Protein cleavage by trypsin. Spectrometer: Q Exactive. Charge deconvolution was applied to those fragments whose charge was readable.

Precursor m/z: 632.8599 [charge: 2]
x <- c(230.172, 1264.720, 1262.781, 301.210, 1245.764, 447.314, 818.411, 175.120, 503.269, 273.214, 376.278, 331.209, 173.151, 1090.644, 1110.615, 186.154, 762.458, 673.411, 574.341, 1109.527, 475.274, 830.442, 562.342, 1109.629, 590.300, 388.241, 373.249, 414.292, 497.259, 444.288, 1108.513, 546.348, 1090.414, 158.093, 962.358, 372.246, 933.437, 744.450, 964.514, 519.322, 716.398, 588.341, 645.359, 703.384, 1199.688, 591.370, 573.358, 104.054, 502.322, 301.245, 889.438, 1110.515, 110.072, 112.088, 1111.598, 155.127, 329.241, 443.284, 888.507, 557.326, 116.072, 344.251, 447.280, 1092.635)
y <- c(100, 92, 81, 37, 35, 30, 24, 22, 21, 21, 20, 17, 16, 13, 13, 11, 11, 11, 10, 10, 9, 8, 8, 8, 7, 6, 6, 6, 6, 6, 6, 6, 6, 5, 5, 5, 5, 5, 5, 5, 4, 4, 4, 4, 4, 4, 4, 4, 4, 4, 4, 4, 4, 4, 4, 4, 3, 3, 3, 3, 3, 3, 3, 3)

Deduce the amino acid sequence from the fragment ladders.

Since the precursor at m/z 632.8599 has charge 2+, its neutral mass is 1263.705 Da.

From the C-terminus, the y series, with water plus one proton (19.018) as its origin:
y1 376.278: +357.260 = K(+229.16)
y2 447.314: +71.036 = A
y3 562.342: +115.028 = D
y5 762.458: +200.116 = possibly L/I + S, or T + V (order not shown)
y7 964.514: +202.056 = possibly D + S (order not shown)
Final y -> MH+: 300.20 = A with the terminal +229.16

The b series goes from the N-terminus, and its starting value is a proton (1.007):
b1 301.210: +300.203 = A with the terminal +229.16
b2 388.241: +87.031 = S
b3 503.269: +115.028 = D
b4 590.300: +87.031 = S
b5 703.384: +113.084 = L/I
b6 818.411: +115.027 = D
Subtract the last b ion from the whole peptide (MH+, less water): 428.29 = possibly A + K(+229.16) (order not shown)

Sequence matched: [+229.1629]-ASDSIDAK[+229.1629] (theoretical mass 1263.708 Da). Caveat: nothing in these steps tells L from I.

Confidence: almost certain
Fragment assignments: 230.172 = intact tag; 1264.720 = prec; 301.210 = b1; 447.314 = y2; 818.411 = b6; 503.269 = b3; 273.214 = a1; 376.278 = y1; 762.458 = y5; 475.274 = a3; 562.342 = y3; 590.300 = b4; 388.241 = b2; 744.450 = y5-18; 964.514 = y7; 703.384 = b5